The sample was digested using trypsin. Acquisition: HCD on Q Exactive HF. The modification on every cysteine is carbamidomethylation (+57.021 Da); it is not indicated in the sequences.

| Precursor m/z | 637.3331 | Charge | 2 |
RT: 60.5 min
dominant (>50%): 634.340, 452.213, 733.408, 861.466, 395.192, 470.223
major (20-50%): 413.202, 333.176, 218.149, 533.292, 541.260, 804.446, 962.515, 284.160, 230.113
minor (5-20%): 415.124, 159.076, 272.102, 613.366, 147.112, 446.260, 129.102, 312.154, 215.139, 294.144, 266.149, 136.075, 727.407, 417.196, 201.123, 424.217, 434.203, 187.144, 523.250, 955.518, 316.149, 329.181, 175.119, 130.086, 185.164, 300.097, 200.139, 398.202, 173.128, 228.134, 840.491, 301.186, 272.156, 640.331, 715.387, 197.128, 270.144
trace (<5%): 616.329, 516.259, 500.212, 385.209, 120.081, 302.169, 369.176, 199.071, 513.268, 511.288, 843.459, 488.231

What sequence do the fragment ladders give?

The 2+ precursor ion, m/z 637.3331, has neutral mass 1272.652 Da.

y series (read from the C-terminus; start 19.018, water plus a proton):
y1 147.112: +128.094 = K
y2 218.149: +71.037 = A
y3 333.176: +115.027 = D
y4 446.260: +113.084 = L/I
y5 533.292: +87.032 = S
y6 634.340: +101.048 = T
y7 733.408: +99.068 = V
y8 804.446: +71.038 = A
y9 861.466: +57.020 = G
y10 962.515: +101.049 = T
From: last y ion; to: whole peptide (MH+); difference: 311.14 = residues left unassigned

b ions: N-terminus first, starting mass one proton (1.007):
b? 199.071: +198.064 = residues left unassigned
b? 312.154: +113.083 = L/I
b? 413.202: +101.048 = T
b? 470.223: +57.021 = G
b? 541.260: +71.037 = A
b? 640.331: +99.071 = V

Reading, N- to C-terminus: [198.064 Da]LTGAVTSLDAK (unresolved stretches are given as masses). L is written for L/I.

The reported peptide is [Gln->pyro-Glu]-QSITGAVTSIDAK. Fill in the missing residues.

[Gln->pyro-Glu]-QS accounts for the 198.064 gap (calc. 198.064).
Whole peptide: calculated 1272.656 Da, measured 1272.652.

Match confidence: 99%
Marked peaks: {"129.102": "y1-H2O+", "130.086": "y1-NH3+", "147.112": "y1+", "159.076": "int. TG", "187.144": "int. IT-CO", "197.128": "int. IT-H2O", "199.071": "b2+", "200.139": "y2-H2O+", "201.123": "y2-NH3+", "215.139": "int. IT", "218.149": "y2+", "228.134": "int. GAV", "230.113": "int. TGA", "284.160": "a3+", "294.144": "b3-H2O+", "302.169": "int. SIT", "312.154": "b3+", "316.149": "y3-NH3+", "329.181": "int. TGAV", "333.176": "y3+", "385.209": "a4+", "395.192": "b4-H2O+", "413.202": "b4+", "417.196": "int. TSID", "446.260": "y4+", "452.213": "b5-H2O+", "470.223": "b5+", "513.268": "a6+", "523.250": "b6-H2O+", "533.292": "y5+", "541.260": "b6+", "616.329": "y6-H2O+", "634.340": "y6+", "640.331": "b7+", "733.408": "y7+", "804.446": "y8+", "843.459": "y9-H2O+", "861.466": "y9+", "962.515": "y10+"}